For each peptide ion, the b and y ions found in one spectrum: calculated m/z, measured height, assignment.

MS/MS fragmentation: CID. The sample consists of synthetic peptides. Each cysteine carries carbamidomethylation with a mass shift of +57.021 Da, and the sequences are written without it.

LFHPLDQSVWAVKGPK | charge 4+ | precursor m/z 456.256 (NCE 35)
m/z:147.113, rel:2, ion:y(1);
m/z:199.613, rel:2, ion:b(3)++;
m/z:200.467, rel:1, ion:y(6)+++;
m/z:215.145, rel:2, ion:y(4)++;
m/z:244.166, rel:3, ion:y(2);
m/z:261.160, rel:4, ion:b(2);
m/z:262.494, rel:1, ion:y(7)+++;
m/z:295.517, rel:3, ion:y(8)+++;
m/z:300.197, rel:5, ion:y(6)++;
m/z:301.187, rel:6, ion:y(3);
m/z:304.681, rel:5, ion:b(5)++;
m/z:324.527, rel:3, ion:y(9)+++;
m/z:362.195, rel:13, ion:b(6)++;
m/z:367.213, rel:5, ion:y(10)+++;
m/z:393.237, rel:30, ion:y(7)++;
m/z:398.219, rel:21, ion:b(3);
m/z:405.556, rel:5, ion:y(11)+++;
m/z:426.224, rel:20, ion:b(7)++;
m/z:429.282, rel:7, ion:y(4);
m/z:442.771, rel:25, ion:y(8)++;
m/z:469.740, rel:15, ion:b(8)++;
m/z:475.601, rel:51, ion:y(13)+++;
m/z:486.287, rel:49, ion:y(9)++;
m/z:495.271, rel:2, ion:b(4);
m/z:507.945, rel:1, ion:b(13)+++;
m/z:519.274, rel:3, ion:b(9)++;
m/z:521.288, rel:32, ion:y(14)+++;
m/z:526.952, rel:3, ion:b(14)+++;
m/z:528.350, rel:8, ion:y(5);
m/z:550.317, rel:20, ion:y(10)++;
m/z:559.303, rel:5, ion:b(15)+++;
m/z:570.310, rel:100, ion:y(15)+++;
m/z:599.388, rel:18, ion:y(6);
m/z:607.830, rel:14, ion:y(11)++;
m/z:608.355, rel:23, ion:b(5);
m/z:612.314, rel:4, ion:b(10)++;
m/z:647.833, rel:2, ion:b(11)++;
m/z:664.372, rel:2, ion:y(12)++;
m/z:697.367, rel:1, ion:b(12)++;
m/z:712.898, rel:56, ion:y(13)++;
m/z:723.382, rel:7, ion:b(6);
m/z:785.467, rel:12, ion:y(7);
m/z:851.441, rel:2, ion:b(7);
m/z:884.535, rel:1, ion:y(8);
m/z:938.473, rel:2, ion:b(8)

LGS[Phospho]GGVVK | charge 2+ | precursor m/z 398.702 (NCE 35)
m/z:147.113, rel:36, ion:y(1);
m/z:171.113, rel:50, ion:b(2);
m/z:201.639, rel:5, ion:y(4)++;
m/z:246.181, rel:28, ion:y(2);
m/z:313.649, rel:2, ion:y(6)++;
m/z:338.111, rel:27, ion:b(3);
m/z:342.160, rel:3, ion:y(7)++;
m/z:345.250, rel:5, ion:y(3);
m/z:402.271, rel:2, ion:y(4);
m/z:459.293, rel:45, ion:y(5);
m/z:551.223, rel:2, ion:b(6);
m/z:626.291, rel:66, ion:y(6);
m/z:650.291, rel:6, ion:b(7);
m/z:683.312, rel:100, ion:y(7)

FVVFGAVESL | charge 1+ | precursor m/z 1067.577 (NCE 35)
m/z:447.245, rel:2, ion:y(4);
m/z:493.281, rel:4, ion:b(4);
m/z:518.282, rel:2, ion:y(5);
m/z:550.302, rel:3, ion:b(5);
m/z:575.304, rel:7, ion:y(6);
m/z:621.340, rel:45, ion:b(6);
m/z:720.408, rel:74, ion:b(7);
m/z:722.372, rel:36, ion:y(7);
m/z:821.440, rel:30, ion:y(8);
m/z:849.451, rel:100, ion:b(8);
m/z:920.509, rel:2, ion:y(9);
m/z:936.483, rel:70, ion:b(9)

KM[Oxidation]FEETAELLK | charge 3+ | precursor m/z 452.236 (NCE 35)
m/z:147.113, rel:33, ion:y(1);
m/z:260.197, rel:33, ion:y(2);
m/z:276.138, rel:33, ion:b(2);
m/z:287.184, rel:17, ion:y(5)++;
m/z:337.708, rel:83, ion:y(6)++;
m/z:341.149, rel:100, ion:b(5)++;
m/z:373.281, rel:33, ion:y(3);
m/z:391.673, rel:100, ion:b(6)++;
m/z:402.229, rel:33, ion:y(7)++;
m/z:423.206, rel:33, ion:b(3);
m/z:427.192, rel:67, ion:b(7)++;
m/z:491.713, rel:33, ion:b(8)++;
m/z:502.324, rel:83, ion:y(4);
m/z:548.255, rel:83, ion:b(9)++;
m/z:552.249, rel:33, ion:b(4);
m/z:573.361, rel:100, ion:y(5);
m/z:604.797, rel:67, ion:b(10)++;
m/z:674.408, rel:67, ion:y(6);
m/z:681.291, rel:50, ion:b(5)

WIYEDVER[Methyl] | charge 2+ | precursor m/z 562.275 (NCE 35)
m/z:189.135, rel:4, ion:y(1);
m/z:300.171, rel:22, ion:b(2);
m/z:318.177, rel:3, ion:y(2);
m/z:412.693, rel:1, ion:y(6)++;
m/z:417.246, rel:4, ion:y(3);
m/z:463.234, rel:5, ion:b(3);
m/z:532.273, rel:6, ion:y(4);
m/z:592.277, rel:3, ion:b(4);
m/z:661.315, rel:10, ion:y(5);
m/z:707.304, rel:1, ion:b(5);
m/z:806.372, rel:1, ion:b(6);
m/z:824.378, rel:100, ion:y(6);
m/z:935.415, rel:1, ion:b(7);
m/z:937.463, rel:3, ion:y(7)

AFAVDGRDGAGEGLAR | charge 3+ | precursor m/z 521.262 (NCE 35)
m/z:219.113, rel:10, ion:b(2);
m/z:290.150, rel:9, ion:b(3);
m/z:389.218, rel:4, ion:b(4);
m/z:416.262, rel:7, ion:y(4);
m/z:480.730, rel:5, ion:b(10)++;
m/z:501.260, rel:2, ion:y(10)++;
m/z:504.245, rel:3, ion:b(5);
m/z:509.241, rel:3, ion:b(11)++;
m/z:529.771, rel:11, ion:y(11)++;
m/z:545.304, rel:1, ion:y(5);
m/z:573.762, rel:8, ion:b(12)++;
m/z:587.284, rel:39, ion:y(12)++;
m/z:602.326, rel:7, ion:y(6);
m/z:636.818, rel:37, ion:y(13)++;
m/z:658.815, rel:2, ion:b(14)++;
m/z:672.337, rel:100, ion:y(14)++;
m/z:673.363, rel:10, ion:y(7)

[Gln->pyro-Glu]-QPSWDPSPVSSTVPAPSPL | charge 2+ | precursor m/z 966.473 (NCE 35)
m/z:413.239, rel:23, ion:y(4);
m/z:482.203, rel:4, ion:b(4);
m/z:484.277, rel:2, ion:y(5);
m/z:581.329, rel:100, ion:y(6);
m/z:597.230, rel:9, ion:b(5);
m/z:680.398, rel:6, ion:y(7);
m/z:781.445, rel:9, ion:y(8);
m/z:868.477, rel:5, ion:y(9);
m/z:955.509, rel:10, ion:y(10);
m/z:977.436, rel:6, ion:b(9);
m/z:1064.468, rel:3, ion:b(10);
m/z:1151.631, rel:10, ion:y(12);
m/z:1252.548, rel:1, ion:b(12);
m/z:1335.715, rel:36, ion:y(14);
m/z:1351.616, rel:27, ion:b(13);
m/z:1450.742, rel:6, ion:y(15);
m/z:1519.706, rel:13, ion:b(15);
m/z:1703.791, rel:5, ion:b(17)

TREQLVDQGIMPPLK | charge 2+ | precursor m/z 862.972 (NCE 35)
m/z:260.197, rel:1, ion:y(2);
m/z:357.250, rel:8, ion:y(3);
m/z:387.199, rel:1, ion:b(3);
m/z:454.302, rel:50, ion:y(4);
m/z:514.262, rel:3, ion:b(9)++;
m/z:515.257, rel:3, ion:b(4);
m/z:570.804, rel:2, ion:b(10)++;
m/z:585.343, rel:15, ion:y(5);
m/z:605.847, rel:1, ion:y(11)++;
m/z:628.341, rel:4, ion:b(5);
m/z:636.324, rel:2, ion:b(11)++;
m/z:684.851, rel:3, ion:b(12)++;
m/z:698.427, rel:5, ion:y(6);
m/z:727.410, rel:8, ion:b(6);
m/z:733.377, rel:4, ion:b(13)++;
m/z:734.397, rel:4, ion:y(13)++;
m/z:755.448, rel:8, ion:y(7);
m/z:789.919, rel:6, ion:b(14)++;
m/z:812.448, rel:4, ion:y(14)++;
m/z:842.437, rel:69, ion:b(7);
m/z:883.507, rel:32, ion:y(8);
m/z:970.495, rel:4, ion:b(8);
m/z:998.534, rel:12, ion:y(9);
m/z:1027.517, rel:7, ion:b(9);
m/z:1097.602, rel:5, ion:y(10);
m/z:1140.601, rel:20, ion:b(10);
m/z:1210.686, rel:2, ion:y(11);
m/z:1271.641, rel:100, ion:b(11);
m/z:1368.694, rel:3, ion:b(12);
m/z:1467.788, rel:3, ion:y(13);
m/z:1578.831, rel:7, ion:b(14)

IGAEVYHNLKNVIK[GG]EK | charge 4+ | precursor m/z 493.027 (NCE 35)
m/z:171.113, rel:1, ion:b(2);
m/z:446.910, rel:1, ion:b(12)+++;
m/z:484.605, rel:2, ion:b(13)+++;
m/z:518.293, rel:4, ion:y(3);
m/z:533.639, rel:3, ion:y(12)+++;
m/z:576.653, rel:3, ion:y(13)+++;
m/z:600.359, rel:30, ion:y(9)++;
m/z:619.339, rel:100, ion:y(15)+++;
m/z:631.377, rel:4, ion:y(4);
m/z:668.888, rel:2, ion:y(10)++;
m/z:669.862, rel:1, ion:b(12)++;
m/z:750.420, rel:3, ion:y(11)++;
m/z:799.954, rel:2, ion:y(12)++

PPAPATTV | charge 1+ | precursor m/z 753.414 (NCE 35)
m/z:266.150, rel:12, ion:b(3);
m/z:320.182, rel:6, ion:y(3);
m/z:363.203, rel:7, ion:b(4);
m/z:391.219, rel:2, ion:y(4);
m/z:434.240, rel:21, ion:b(5);
m/z:488.271, rel:100, ion:y(5);
m/z:535.287, rel:24, ion:b(6);
m/z:559.309, rel:26, ion:y(6);
m/z:636.335, rel:34, ion:b(7);
m/z:656.361, rel:28, ion:y(7)